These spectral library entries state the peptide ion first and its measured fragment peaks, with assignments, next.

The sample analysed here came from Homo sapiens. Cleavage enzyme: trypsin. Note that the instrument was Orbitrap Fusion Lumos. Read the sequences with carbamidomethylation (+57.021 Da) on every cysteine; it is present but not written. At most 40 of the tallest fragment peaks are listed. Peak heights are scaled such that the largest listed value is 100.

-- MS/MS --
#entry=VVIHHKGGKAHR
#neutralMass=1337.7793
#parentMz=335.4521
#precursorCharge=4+
104.14 : 5
107.69 : 6
110.07 : 100 = imm(H)
112.09 : 11 = imm(R-17)
115.09 : 7
115.93 : 5
116.07 : 6
122.08 : 9
129.06 : 6
129.10 : 26
134.13 : 7
166.06 : 22
171.15 : 28 = a2
175.12 : 66 = y1
178.36 : 11
185.16 : 21
199.14 : 14 = b2
223.15 : 12 = int. IH-28
251.15 : 13 = int. IH
258.10 : 11
275.13 : 31 = int. HH
312.18 : 10 = y2
338.18 : 16
343.19 : 37 = y9^3
377.23 : 9 = y7^2
383.21 : 19 = y3
445.75 : 27 = y8^2
514.28 : 15 = y9^2
579.34 : 10
625.35 : 38 = y6
753.44 : 33 = y7
945.87 : 9
Est. probability: 99%

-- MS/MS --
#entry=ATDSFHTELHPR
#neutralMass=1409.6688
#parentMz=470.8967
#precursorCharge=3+
100.08 : 36
110.07 : 58 = imm(H)
120.08 : 18 = imm(F)
122.08 : 13
127.09 : 22
129.10 : 44
145.10 : 63 = a2
147.11 : 13
155.08 : 22 = b2-18
173.09 : 34 = b2
175.12 : 35 = y1
178.05 : 11
210.02 : 37
212.02 : 15
226.12 : 14
251.15 : 12 = int. LH
272.17 : 78 = y2
285.13 : 13 = int. FH
334.94 : 12
335.94 : 28
372.16 : 11 = int. SFH
409.23 : 26 = y3
436.23 : 28 = y7-18^2
445.24 : 43 = y7^2
447.22 : 15 = y11^3
453.95 : 13
487.19 : 12 = int. DSFH
518.77 : 23 = y8^2
522.31 : 22 = y4
562.28 : 41 = y9^2
610.79 : 35 = y10-18^2
611.42 : 61
619.80 : 100 = y10^2
651.35 : 32 = y5
661.31 : 13 = y11-18^2
670.32 : 56 = y11^2
675.31 : 18
752.40 : 77 = y6
889.45 : 22 = y7
931.39 : 10
Est. probability: 99%

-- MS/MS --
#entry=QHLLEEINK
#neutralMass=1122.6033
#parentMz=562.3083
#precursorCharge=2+
101.07 : 9 = a1
108.58 : 6
110.07 : 7 = imm(H)
129.10 : 29 = y1-18
130.09 : 11 = y1-17
147.11 : 23 = y1
167.05 : 11
175.12 : 13
178.05 : 20
178.34 : 13
191.00 : 8
210.02 : 82
220.12 : 9
221.10 : 24
226.12 : 13
232.52 : 9
244.13 : 12 = y2-17
248.11 : 25 = b2-18
249.10 : 77 = b2-17
252.61 : 9
261.15 : 39 = y2
266.12 : 12 = b2
361.20 : 12 = b3-18
362.18 : 37 = b3-17
475.00 : 18
485.26 : 13 = y4-18
498.28 : 13 = y8^2
503.29 : 18 = y4
514.46 : 10
544.29 : 11
544.79 : 12
553.31 : 100 = parent-18^2
553.80 : 71 = parent-17^2
604.30 : 14 = b5-17
632.32 : 13 = y5
732.37 : 12 = b6-18
733.35 : 18 = b6-17
745.40 : 27 = y6
846.44 : 12 = b7-17
858.50 : 41 = y7
Est. probability: 99%